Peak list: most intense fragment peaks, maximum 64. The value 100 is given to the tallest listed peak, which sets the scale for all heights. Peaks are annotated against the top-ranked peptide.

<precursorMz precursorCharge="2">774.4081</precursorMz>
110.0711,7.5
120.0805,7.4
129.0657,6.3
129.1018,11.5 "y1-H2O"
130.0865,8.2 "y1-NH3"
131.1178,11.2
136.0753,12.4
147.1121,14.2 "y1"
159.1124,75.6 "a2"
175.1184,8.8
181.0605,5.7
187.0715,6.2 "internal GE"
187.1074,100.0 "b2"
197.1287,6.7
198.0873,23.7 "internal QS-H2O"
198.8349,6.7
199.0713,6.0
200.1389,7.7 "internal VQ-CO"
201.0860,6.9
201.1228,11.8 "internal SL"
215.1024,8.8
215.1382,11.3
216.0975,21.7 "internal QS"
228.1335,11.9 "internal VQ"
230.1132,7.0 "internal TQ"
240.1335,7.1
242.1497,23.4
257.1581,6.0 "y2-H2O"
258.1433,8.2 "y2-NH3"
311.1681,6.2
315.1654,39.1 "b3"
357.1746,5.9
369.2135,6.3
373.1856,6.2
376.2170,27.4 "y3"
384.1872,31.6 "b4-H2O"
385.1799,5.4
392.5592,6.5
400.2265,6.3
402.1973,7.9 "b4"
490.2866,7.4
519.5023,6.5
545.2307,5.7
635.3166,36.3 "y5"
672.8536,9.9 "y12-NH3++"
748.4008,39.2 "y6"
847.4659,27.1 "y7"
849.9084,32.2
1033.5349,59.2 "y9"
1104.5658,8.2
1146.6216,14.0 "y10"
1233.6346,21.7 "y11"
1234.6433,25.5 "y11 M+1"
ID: SVQSLGEVIC[Carbamidomethyl]VTQK, almost certain, 99%
Chemical formula: C65H114N18O23S
Protein: phenylalanine--tRNA ligase (TRIADDRAFT_27353, B3S1P5)
Residues whose order the peaks leave open: S1-V2, G6-E7, C10-V11, T12-Q13

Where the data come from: In terms of species, the sample is from Trichoplax sp. H2. Sample details: material: whole animals. Proteins were cut into peptides with trypsin. Acquisition details: instrument Q Exactive, fragmentation HCD.